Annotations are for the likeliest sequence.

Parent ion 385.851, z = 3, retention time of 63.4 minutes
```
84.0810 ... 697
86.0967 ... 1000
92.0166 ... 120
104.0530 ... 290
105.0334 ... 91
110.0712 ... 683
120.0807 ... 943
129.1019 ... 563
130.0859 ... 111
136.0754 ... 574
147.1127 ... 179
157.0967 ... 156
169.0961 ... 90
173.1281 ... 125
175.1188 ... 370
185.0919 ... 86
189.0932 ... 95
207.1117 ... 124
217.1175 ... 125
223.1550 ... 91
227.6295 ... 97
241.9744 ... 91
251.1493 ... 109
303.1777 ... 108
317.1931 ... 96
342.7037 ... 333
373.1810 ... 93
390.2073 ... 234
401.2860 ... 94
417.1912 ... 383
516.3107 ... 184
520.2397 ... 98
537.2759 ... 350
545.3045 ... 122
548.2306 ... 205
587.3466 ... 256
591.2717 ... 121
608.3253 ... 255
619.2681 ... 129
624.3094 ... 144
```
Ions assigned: y1 +R (175.12), y3 +NT (390.21), y4 +F (537.28), b3 +RME (417.19), b4 +M (548.23), b5 +A (619.27), y3-NH3 (373.18), a4 (520.24), a5 (591.27), imm M (104.05), imm F (120.08)
Ranking:
* RMEMAFNTR - 0.99
Monoisotopic mass: 1154.5325 Da
Share of listed intensity explained: 32%
Bond coverage: 5 of 8
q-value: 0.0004
Protein: Neurolysin, mitochondrial (NLN, Q9BYT8)
Position in protein: 263-271
Taxon: Homo sapiens

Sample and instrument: Species in the dataset: Homo sapiens and Mus musculus. Proteolysis: trypsin. Data were collected on Q Exactive.